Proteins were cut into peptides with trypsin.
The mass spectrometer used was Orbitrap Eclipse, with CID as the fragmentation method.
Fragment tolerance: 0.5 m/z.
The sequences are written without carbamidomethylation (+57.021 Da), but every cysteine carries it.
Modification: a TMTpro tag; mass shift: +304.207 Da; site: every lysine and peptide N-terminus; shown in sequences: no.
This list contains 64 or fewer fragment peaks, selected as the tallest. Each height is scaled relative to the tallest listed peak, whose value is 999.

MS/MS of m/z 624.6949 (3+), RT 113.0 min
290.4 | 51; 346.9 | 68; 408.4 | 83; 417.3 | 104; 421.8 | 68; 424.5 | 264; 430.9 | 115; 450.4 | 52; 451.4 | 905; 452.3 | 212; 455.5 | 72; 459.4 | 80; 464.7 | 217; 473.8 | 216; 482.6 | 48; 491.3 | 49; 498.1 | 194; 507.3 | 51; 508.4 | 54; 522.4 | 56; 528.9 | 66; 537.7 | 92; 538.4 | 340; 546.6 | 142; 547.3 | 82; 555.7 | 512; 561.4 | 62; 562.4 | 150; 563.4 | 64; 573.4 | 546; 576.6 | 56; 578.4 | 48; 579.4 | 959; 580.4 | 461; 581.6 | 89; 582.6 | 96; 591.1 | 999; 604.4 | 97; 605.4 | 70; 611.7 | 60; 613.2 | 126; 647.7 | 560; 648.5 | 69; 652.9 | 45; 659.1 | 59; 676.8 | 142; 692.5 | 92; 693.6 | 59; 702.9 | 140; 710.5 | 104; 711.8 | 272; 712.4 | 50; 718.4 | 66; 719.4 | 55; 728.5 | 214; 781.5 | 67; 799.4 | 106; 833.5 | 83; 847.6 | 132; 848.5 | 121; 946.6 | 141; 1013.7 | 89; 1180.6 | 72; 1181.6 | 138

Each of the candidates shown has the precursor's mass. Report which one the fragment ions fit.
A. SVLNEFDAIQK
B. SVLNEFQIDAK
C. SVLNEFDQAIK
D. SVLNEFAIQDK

Option A, SVLNEFDAIQK.

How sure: near certain
What each peak is: 290.4 y2++; 346.9 y3++; 424.5 b5++; 430.9 y5-H2O++; 451.4 y1; 452.3 y1 M+1; 491.3 b2; 498.1 b6++; 555.7 b7++; 561.4 y2-H2O; 562.4 y2-NH3; 563.4 y2-NH3 M+1; 579.4 y2; 580.4 y2 M+1; 591.1 b8++; 604.4 b3; 647.7 b9++; 692.5 y3; 711.8 b10++; 718.4 b4; 847.6 b5; 1180.6 b8